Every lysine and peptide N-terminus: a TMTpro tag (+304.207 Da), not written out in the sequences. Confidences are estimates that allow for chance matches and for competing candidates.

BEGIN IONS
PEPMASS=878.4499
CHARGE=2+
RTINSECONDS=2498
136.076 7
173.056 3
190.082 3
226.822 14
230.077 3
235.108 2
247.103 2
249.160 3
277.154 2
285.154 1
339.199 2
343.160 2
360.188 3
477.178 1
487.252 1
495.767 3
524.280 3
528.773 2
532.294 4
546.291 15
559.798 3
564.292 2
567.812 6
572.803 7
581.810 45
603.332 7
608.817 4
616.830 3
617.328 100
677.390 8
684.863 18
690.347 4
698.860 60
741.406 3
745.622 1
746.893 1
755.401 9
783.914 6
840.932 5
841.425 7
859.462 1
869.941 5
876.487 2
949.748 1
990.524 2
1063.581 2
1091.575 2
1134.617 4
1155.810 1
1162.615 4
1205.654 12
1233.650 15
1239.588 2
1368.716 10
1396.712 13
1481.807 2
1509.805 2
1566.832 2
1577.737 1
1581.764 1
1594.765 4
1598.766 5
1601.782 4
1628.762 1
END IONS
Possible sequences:
1) RTDAQNTAAYIGNG (very high, 99%)
PTMs: only the fixed ones; Calculated mass: 1754.8872 Da; Error: -1.1 ppm; Matched intensity: 78%; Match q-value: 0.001; Precursor neutral mass: 1754.885 Da; Residues the ladder does not order: R1-D3, A4-Q5
Annotation: 190.08 -> y2; 247.10 -> y3; 360.19 -> y4; 677.39 -> b3; 876.49 -> b5; 990.52 -> b6; 1091.58 -> b7; 546.29 -> b7^2+; 1162.62 -> b8; 581.81 -> b8^2+; 1233.65 -> b9; 617.33 -> b9^2+; 1396.71 -> b10; 698.86 -> b10^2+; 1509.81 -> b11; 755.40 -> b11^2+; 783.91 -> b12^2+; 840.93 -> b13^2+; 173.06 -> y2-NH3; 230.08 -> y3-NH3; 343.16 -> y4-NH3; 859.46 -> b5-NH3; 572.80 -> b8-H2O^2+; 608.82 -> b9-NH3^2+; 690.35 -> b10-NH3^2+; 746.89 -> b11-NH3^2+; 1063.58 -> a7; 1134.62 -> a8; 1205.65 -> a9; 1368.72 -> a10; 1481.81 -> a11; 869.94 -> precursor-NH3^2+; 235.11 -> int. AY; 249.16 -> int. YI-CO; 277.15 -> int. YI; 285.15 -> int. IGN; 136.08 -> immonium Y

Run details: The proteins were cleaved with trypsin. The instrument in this experiment was Orbitrap Fusion Lumos.